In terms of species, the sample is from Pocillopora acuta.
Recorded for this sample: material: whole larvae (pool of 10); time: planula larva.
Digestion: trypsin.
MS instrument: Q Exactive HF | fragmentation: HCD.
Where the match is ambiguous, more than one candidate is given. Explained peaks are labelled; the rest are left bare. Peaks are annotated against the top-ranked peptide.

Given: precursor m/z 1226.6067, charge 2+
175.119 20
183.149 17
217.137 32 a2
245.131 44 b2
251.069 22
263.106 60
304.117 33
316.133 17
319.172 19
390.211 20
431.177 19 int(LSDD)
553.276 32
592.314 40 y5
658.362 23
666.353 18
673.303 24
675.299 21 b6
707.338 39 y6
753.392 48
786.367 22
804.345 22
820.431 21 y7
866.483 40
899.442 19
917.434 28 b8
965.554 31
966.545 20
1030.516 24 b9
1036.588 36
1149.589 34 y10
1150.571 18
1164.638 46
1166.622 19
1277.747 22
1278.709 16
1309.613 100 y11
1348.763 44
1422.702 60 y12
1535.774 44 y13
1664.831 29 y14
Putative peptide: MLLSDDLELIC(cam)SELLDTC(cam)LAK - high
PTMs: carbamidomethylation on C11 and carbamidomethylation on C18; Theoretical neutral mass: 2451.1947 Da; Error: +1.7 ppm; Explained intensity: 43%; Bond coverage: 10 of 20